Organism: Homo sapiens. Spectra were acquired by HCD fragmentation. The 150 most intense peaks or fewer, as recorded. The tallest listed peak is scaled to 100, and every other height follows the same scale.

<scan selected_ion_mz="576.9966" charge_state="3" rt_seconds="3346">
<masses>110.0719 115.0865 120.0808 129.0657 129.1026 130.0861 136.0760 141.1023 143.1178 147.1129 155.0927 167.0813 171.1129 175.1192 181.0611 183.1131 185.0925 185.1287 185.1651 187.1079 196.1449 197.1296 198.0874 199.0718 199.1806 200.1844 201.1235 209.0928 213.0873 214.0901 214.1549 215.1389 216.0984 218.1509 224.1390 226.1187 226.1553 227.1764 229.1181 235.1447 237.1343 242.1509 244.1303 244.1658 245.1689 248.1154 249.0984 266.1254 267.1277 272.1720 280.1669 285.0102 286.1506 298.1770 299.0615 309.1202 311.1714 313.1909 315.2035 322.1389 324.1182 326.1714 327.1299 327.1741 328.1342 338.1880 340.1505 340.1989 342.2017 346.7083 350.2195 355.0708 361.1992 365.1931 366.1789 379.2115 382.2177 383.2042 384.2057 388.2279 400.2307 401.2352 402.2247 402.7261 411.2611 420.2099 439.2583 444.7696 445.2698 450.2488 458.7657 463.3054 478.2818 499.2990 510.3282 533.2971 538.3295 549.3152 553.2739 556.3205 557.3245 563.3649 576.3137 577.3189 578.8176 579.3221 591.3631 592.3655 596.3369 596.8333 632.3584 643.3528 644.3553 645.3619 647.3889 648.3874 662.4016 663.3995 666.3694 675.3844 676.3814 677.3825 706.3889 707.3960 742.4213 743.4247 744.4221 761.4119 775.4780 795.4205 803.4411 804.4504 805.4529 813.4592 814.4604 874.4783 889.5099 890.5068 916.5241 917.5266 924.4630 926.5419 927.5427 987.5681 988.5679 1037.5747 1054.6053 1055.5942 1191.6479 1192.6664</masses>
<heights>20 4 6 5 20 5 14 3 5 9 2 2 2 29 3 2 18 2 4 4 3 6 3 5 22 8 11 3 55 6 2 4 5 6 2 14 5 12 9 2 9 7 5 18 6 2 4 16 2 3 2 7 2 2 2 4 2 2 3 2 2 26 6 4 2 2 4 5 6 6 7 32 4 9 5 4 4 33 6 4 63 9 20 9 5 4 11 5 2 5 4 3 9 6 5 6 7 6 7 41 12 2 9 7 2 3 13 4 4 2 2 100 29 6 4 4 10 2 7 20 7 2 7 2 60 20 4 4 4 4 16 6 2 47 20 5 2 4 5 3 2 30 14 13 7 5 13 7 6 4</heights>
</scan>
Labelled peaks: 175.1192 = y1 +R, 400.2307 = y3 +PQ, 499.2990 = y4 +V, 556.3205 = y5 +G, 643.3528 = y6 +S, 742.4213 = y7 +V, 813.4592 = y8 +A, 926.5419 = y9 +L, 1054.6053 = y10 +Q, 596.3369 = y11^2+ +H, 213.0873 = b2 +PD, 326.1714 = b3 +I, 439.2583 = b4 +L, 538.3295 = b5 +V, 675.3844 = b6 +H, 803.4411 = b7 +Q, 402.2247 = b7^2+, 916.5241 = b8 +L, 458.7657 = b8^2+, 987.5681 = b9 +A, 286.1506 = y2-NH3, 382.2177 = y3-H2O, 383.2042 = y3-NH3, 1037.5747 = y10-NH3, 450.2488 = b8-NH3^2+, 578.8176 = b11-NH3^2+, 185.0925 = a2, 298.1770 = a3, 411.2611 = a4, 510.3282 = a5, 647.3889 = a6, 143.1178 = internal AV-CO, 171.1129 = internal AV, 185.1287 = internal LA, 187.1079 = internal VS, 197.1296 = internal VP, 199.1806 = internal IL-CO, 201.1235 = internal DI-CO, 214.1549 = internal QL-CO, 226.1187 = internal PQ, 227.1764 = internal IL, 229.1181 = internal DI, 237.1343 = internal VH, 242.1509 = internal QL, 244.1303 = internal VSG, 266.1254 = internal HQ, 342.2017 = internal DIL, 350.2195 = internal LVH, 365.1931 = internal VHQ, 379.2115 = internal HQL, 463.3054 = internal ILVH, 110.0719 = imm H, 200.1844 = internal IL-CO 13C, 214.0901 = b2 13C, 267.1277 = internal HQ 13C, 327.1741 = b3 13C, 384.2057 = y3-NH3 13C, 401.2352 = y3 13C, 402.7261 = b7^2+ 13C, 557.3245 = y5 13C, 596.8333 = y11^2+ 13C, 644.3553 = y6 13C, 645.3619 = y6 13C2, 676.3814 = b6 13C, 677.3825 = b6 13C2, 743.4247 = y7 13C, 744.4221 = y7 13C2, 804.4504 = b7 13C, 805.4529 = b7 13C2, 814.4604 = y8 13C, 917.5266 = b8 13C, 927.5427 = y9 13C, 988.5679 = b9 13C
Match: PDILVHQLAVSGVPQR
Certainty: 0.99
Formula: C77H129N23O22 | Mass error: -0.2 ppm | Share of listed intensity explained: 72% | Backbone bonds with an ion: 13 of 15 | Protein's organism: Homo sapiens